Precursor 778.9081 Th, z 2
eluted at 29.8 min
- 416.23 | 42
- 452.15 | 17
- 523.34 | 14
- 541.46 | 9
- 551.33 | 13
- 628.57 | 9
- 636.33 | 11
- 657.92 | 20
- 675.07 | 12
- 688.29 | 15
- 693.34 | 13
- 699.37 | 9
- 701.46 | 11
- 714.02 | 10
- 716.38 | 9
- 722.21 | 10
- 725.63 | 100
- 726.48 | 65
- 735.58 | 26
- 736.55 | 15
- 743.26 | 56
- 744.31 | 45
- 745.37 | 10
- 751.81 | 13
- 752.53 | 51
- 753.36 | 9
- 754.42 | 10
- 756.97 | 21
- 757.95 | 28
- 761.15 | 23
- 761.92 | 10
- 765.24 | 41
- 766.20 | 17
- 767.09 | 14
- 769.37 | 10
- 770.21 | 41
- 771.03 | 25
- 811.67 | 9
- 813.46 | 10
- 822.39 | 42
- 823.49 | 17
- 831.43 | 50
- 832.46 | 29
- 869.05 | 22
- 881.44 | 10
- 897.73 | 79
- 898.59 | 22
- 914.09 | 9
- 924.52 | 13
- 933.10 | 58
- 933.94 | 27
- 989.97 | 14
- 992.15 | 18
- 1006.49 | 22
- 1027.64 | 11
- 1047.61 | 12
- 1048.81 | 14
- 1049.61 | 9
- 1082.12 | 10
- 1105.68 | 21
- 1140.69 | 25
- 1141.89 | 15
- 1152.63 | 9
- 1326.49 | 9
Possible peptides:
1. VPAAIVALGNTDEMR	90%
Calculated mass: 1555.8028 Da
Error: -0.8 ppm
Explained intensity: 20%
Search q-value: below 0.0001
Observed mass: 1555.802 Da
Labelled peaks: 452.15 b5, 523.34 a6, 551.33 b6, 735.58 b8, 736.55 b8 isotope, 765.24 y6, 766.20 y6 isotope, 770.21 precursor-H2O(2+), 822.39 y7, 823.49 y7 isotope, 1006.49 y9, 1105.68 y10 or b12-NH3

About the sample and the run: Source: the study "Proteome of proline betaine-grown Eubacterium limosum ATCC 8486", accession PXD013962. Taxonomy: Eubacterium limosum. Digested with trypsin. MS instrument: Orbitrap Fusion. Fragment tolerance: 0.5 m/z.